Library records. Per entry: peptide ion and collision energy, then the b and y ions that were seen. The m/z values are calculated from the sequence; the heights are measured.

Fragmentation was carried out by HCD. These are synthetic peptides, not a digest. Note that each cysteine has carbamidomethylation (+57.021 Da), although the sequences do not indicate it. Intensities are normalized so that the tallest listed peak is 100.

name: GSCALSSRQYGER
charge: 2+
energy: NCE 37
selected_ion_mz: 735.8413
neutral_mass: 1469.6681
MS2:
- 145.06|9 <b(2)>
- 175.12|100 <y(1)>
- 305.09|37 <b(3)>
- 361.18|14 <y(3)>
- 376.13|44 <b(4)>
- 489.21|10 <b(5)>
- 524.25|18 <y(4)>
- 583.80|7 <y(10)^2>
- 652.30|27 <y(5)>
- 707.33|8 <y(12)^2>
- 819.38|12 <b(8)>
- 947.44|19 <b(9)>
- 1110.50|7 <b(10)>
- 1296.56|46 <b(12)>

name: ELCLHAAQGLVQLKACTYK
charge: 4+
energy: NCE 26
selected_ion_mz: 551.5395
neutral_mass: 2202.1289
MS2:
- 147.11|4 <y(1)>
- 243.13|3 <b(2)>
- 310.18|2 <y(2)>
- 327.16|1 <b(5)^2>
- 337.85|1 <y(8)^3>
- 370.87|3 <y(9)^3>
- 385.70|1 <y(6)^2>
- 403.16|1 <b(3)>
- 408.57|1 <y(10)^3>
- 427.57|1 <y(11)^3>
- 442.24|4 <y(7)^2>
- 470.26|4 <y(12)^3>
- 493.94|1 <y(13)^3>
- 506.27|13 <y(8)^2>
- 521.29|3 <b(14)^3>
- 547.28|4 <b(10)^2>
- 555.80|37 <y(9)^2>
- 563.30|41 <y(15)^3>
- 571.25|2 <y(4)>
- 601.00|49 <y(16)^3>
- 612.34|10 <y(10)^2>
- 640.86|100 <y(11)^2>
- 642.29|6 <y(5)>
- 654.34|96 <y(17)^3>
- 686.35|2 <b(18)^3>
- 692.04|8 <y(18)^3>
- 704.88|28 <y(12)^2>
- 740.40|8 <y(13)^2>
- 770.39|7 <y(6)>
- 775.92|16 <y(14)^2>
- 795.38|3 <b(7)>
- 844.45|4 <y(15)^2>
- 883.47|6 <y(7)>
- 1011.53|5 <y(8)>
- 1110.60|1 <y(9)>
- 1408.76|1 <y(12)>

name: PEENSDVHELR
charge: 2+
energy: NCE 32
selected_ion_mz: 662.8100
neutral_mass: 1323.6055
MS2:
- 175.12|23 <y(1)>
- 227.10|74 <b(2)>
- 288.20|44 <y(2)>
- 327.19|2 <y(5)^2>
- 356.15|31 <b(3)>
- 417.25|21 <y(3)>
- 428.22|4 <y(7)^2>
- 470.19|10 <b(4)>
- 485.24|6 <y(8)^2>
- 519.21|1 <b(9)^2>
- 549.76|11 <y(9)^2>
- 554.30|44 <y(4)>
- 557.22|4 <b(5)>
- 614.28|17 <y(10)^2>
- 653.37|55 <y(5)>
- 672.25|16 <b(6)>
- 768.40|29 <y(6)>
- 771.32|1 <b(7)>
- 855.43|42 <y(7)>
- 908.37|7 <b(8)>
- 969.47|60 <y(8)>
- 1037.42|8 <b(9)>
- 1098.52|100 <y(9)>
- 1150.50|4 <b(10)>
- 1227.56|56 <y(10)>

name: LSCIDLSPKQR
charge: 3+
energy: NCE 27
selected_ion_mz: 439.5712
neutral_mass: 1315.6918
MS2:
- 175.12|10 <y(1)>
- 201.12|19 <b(2)>
- 264.67|3 <y(4)^2>
- 303.18|3 <y(2)>
- 308.18|3 <y(5)^2>
- 361.15|4 <b(3)>
- 364.72|12 <y(6)^2>
- 422.24|17 <y(7)^2>
- 431.27|4 <y(3)>
- 474.24|3 <b(4)>
- 478.78|22 <y(8)^2>
- 558.80|54 <y(9)^2>
- 571.80|6 <b(10)^2>
- 602.31|100 <y(10)^2>
- 615.36|13 <y(5)>
- 728.44|6 <y(6)>
- 843.47|18 <y(7)>
- 956.55|4 <y(8)>

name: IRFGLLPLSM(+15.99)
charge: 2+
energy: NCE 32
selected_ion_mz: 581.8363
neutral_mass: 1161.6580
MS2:
- 166.05|35 <y(1)>
- 253.09|79 <y(2)>
- 270.19|3 <b(2)>
- 350.73|2 <b(6)^2>
- 366.17|4 <y(3)>
- 399.26|7 <b(7)^2>
- 417.26|1 <b(3)>
- 463.22|52 <y(4)>
- 474.28|1 <b(4)>
- 499.31|1 <b(9)^2>
- 576.31|4 <y(5)>
- 587.37|16 <b(5)>
- 700.45|100 <b(6)>
- 797.50|3 <b(7)>
- 910.59|53 <b(8)>
- 997.62|19 <b(9)>
- 1049.58|1 <y(9)>

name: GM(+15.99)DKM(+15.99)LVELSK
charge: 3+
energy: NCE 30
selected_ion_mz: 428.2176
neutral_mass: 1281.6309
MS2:
- 147.11|100 <y(1)>
- 234.14|46 <y(2)>
- 347.23|28 <y(3)>
- 448.19|8 <b(4)>
- 476.27|72 <y(4)>
- 482.28|6 <y(8)^2>
- 525.25|36 <b(9)^2>
- 539.79|18 <y(9)^2>
- 575.34|31 <y(5)>
- 595.22|26 <b(5)>
- 708.31|27 <b(6)>